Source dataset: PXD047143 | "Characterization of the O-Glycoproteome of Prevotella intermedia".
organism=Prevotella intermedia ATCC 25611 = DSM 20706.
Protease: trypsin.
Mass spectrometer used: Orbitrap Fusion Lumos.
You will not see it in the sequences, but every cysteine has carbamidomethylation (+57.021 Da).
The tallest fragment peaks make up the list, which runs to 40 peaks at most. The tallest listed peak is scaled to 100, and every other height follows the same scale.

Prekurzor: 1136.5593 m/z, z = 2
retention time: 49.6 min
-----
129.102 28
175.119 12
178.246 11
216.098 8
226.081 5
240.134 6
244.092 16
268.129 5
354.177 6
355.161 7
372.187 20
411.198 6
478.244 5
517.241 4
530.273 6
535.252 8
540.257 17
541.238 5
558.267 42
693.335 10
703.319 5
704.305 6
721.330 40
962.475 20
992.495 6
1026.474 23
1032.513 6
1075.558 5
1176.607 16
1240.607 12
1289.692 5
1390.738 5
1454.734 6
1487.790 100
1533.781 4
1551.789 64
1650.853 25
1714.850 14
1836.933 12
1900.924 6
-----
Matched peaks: 175.119: y1 +R, 1026.474: y8, 1240.607: y10 +TI, 1454.734: y12 +TI, 1551.789: y13 +P, 1714.850: y14 +Y, 1900.924: y15 +W, 244.092: b2 +NE, 372.187: b3 +K, 558.267: b4 +W, 721.330: b5 +Y, 1032.513: b8 +PTI, 962.475: y8-CH4SO, 1075.558: y9-CH4SO, 1176.607: y10-CH4SO, 1289.692: y11-CH4SO, 1390.738: y12-CH4SO, 1487.790: y13-CH4SO, 1533.781: y13-H2O, 1650.853: y14-CH4SO, 1836.933: y15-CH4SO, 226.081: b2-H2O, 354.177: b3-H2O, 355.161: b3-NH3, 540.257: b4-H2O, 541.238: b4-NH3, 703.319: b5-H2O, 704.305: b5-NH3, 216.098: a2, 530.273: a4, 693.335: a5, 478.244: int. KWY
Potential peptides:
1. NEKWYPTITIPVMVYM[Oxidation]DR	tentative
2. NEKWYPTITIPVM[Oxidation]VYMDR	tentative